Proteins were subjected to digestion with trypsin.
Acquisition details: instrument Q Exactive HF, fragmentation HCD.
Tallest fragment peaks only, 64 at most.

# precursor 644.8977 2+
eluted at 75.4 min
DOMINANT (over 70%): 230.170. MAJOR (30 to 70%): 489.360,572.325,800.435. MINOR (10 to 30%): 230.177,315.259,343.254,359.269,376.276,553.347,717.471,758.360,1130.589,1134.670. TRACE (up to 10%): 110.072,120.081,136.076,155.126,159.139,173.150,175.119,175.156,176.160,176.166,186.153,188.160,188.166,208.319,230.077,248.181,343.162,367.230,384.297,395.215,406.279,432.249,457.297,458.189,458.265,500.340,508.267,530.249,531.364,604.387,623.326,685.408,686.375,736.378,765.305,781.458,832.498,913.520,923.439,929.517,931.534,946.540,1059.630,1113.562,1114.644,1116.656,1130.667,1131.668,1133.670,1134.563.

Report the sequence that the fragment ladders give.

The precursor appears at m/z 644.8977 with charge 2+; its neutral mass is 1287.781 Da.

Reading from the C-terminal end, the y series starts at water plus a proton (19.018):
y1 376.276: +357.258 = K(+229.16)
y2 489.360: +113.084 = L/I
y3 604.387: +115.027 = D
y4 717.471: +113.084 = L/I
y5 832.498: +115.027 = D
y6 946.540: +114.042 = N
From: last y ion; to: whole peptide (MH+); difference: 342.25 = L/I with the terminal +229.16

b-ion ladder, read starting at the N-terminus, from a single proton (1.007):
b1 343.254: +342.247 = L/I with the terminal +229.16
b2 457.297: +114.043 = N
b3 572.325: +115.028 = D
b4 685.408: +113.083 = L/I
b5 800.435: +115.027 = D
b6 913.520: +113.085 = L/I
Gap between the last b ion and the whole peptide (MH+, less water): 357.26 = K(+229.16)

Peptide: [TMT6plex]-INDLDLK[TMT6plex] | calculated mass: 1287.780 Da. These steps cannot tell L from I.

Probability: 99%
Peak assignments: 376.276: y1 +K[TMT6plex]; 489.360: y2 +L; 604.387: y3 +D; 717.471: y4 +L; 832.498: y5 +D; 946.540: y6 +N; 343.254: b1 +[TMT6plex]-I; 457.297: b2 +N; 572.325: b3 +D; 685.408: b4 +L; 800.435: b5 +D; 913.520: b6 +L; 929.517: y6-NH3; 315.259: a1; 343.162: NDL internal; 458.189: NDLD internal; 230.170: tag ion